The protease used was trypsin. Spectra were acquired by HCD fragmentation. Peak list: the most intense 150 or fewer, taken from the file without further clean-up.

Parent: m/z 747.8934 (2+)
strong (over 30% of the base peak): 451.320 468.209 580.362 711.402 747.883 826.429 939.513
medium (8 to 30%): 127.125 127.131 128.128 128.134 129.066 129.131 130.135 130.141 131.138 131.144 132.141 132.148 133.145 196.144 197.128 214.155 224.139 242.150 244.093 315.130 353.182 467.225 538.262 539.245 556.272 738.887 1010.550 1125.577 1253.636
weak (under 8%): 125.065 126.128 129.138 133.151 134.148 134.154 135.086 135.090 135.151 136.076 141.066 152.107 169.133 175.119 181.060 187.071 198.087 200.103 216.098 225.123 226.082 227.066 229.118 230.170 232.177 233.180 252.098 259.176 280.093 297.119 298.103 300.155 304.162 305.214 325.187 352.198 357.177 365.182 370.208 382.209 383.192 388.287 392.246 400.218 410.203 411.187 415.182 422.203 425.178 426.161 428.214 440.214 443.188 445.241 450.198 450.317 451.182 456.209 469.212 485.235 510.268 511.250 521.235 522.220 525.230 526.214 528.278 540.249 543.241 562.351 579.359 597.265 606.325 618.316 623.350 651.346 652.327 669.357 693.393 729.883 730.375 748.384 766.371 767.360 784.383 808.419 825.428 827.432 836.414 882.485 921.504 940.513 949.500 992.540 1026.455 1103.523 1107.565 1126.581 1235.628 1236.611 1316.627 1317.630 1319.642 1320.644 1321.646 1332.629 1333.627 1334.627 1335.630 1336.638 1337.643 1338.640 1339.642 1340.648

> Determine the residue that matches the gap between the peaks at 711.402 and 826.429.
Between the peaks lies a gap of 115.027, matching aspartate (D), for which the residue mass is 115.027.

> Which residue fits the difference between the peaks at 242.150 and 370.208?
It works out to 128.058, which fits glutamine (Q) (residue mass 128.059).

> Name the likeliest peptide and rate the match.
1. QIQDAIDMEK(tmtpro) 99%

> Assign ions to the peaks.
126.128 -> reporter ion, 127.125 -> reporter ion, 127.131 -> reporter ion, 128.128 -> reporter ion, 128.134 -> reporter ion, 129.131 -> reporter ion, 129.138 -> reporter ion, 130.135 -> reporter ion, 130.141 -> reporter ion, 131.138 -> reporter ion, 131.144 -> reporter ion, 132.141 -> reporter ion, 132.148 -> reporter ion, 133.145 -> reporter ion, 133.151 -> reporter ion, 134.148 -> reporter ion, 134.154 -> reporter ion, 135.151 -> reporter ion, 187.071 -> internal DA, 214.155 -> a2, 216.098 -> internal QD-CO, 224.139 -> b2-H2O, 225.123 -> b2-NH3, 229.118 -> internal ID, 242.150 -> b2, 244.093 -> internal QD, 300.155 -> internal DAI, 305.214 -> tag ion, 315.130 -> internal QDA, 352.198 -> b3-H2O, 353.182 -> b3-NH3, 357.177 -> internal IQD, 370.208 -> b3, 415.182 -> internal DAID, 428.214 -> internal IQDA, 451.320 -> y1, 467.225 -> b4-H2O, 468.209 -> b4-NH3, 469.212 -> b4-NH3 iso1, 485.235 -> b4, 528.278 -> a5, 538.262 -> b5-H2O, 539.245 -> b5-NH3, 540.249 -> b5-NH3 iso1, 556.272 -> b5, 562.351 -> y2-H2O, 580.362 -> y2, 618.316 -> y8-H2O 2+, 651.346 -> b6-H2O, 652.327 -> b6-NH3, 669.357 -> b6, 693.393 -> y3-H2O, 711.402 -> y3, 738.887 -> precursor-H2O 2+, 766.371 -> b7-H2O, 767.360 -> b7-NH3, 784.383 -> b7, 808.419 -> y4-H2O, 826.429 -> y4, 827.432 -> y4 iso1, 921.504 -> y5-H2O, 939.513 -> y5, 940.513 -> y5 iso1, 992.540 -> y6-H2O, 1010.550 -> y6, 1026.455 -> b9-H2O, 1107.565 -> y7-H2O, 1125.577 -> y7, 1126.581 -> y7 iso1, 1235.628 -> y8-H2O, 1236.611 -> y8-NH3, 1253.636 -> y8

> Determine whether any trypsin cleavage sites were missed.
None present.

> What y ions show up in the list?
y1, y2, y3, y4, y5, y6, y7 and y8.

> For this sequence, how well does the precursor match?
The m/z calculates to 747.8933, so the error is +0.1 ppm.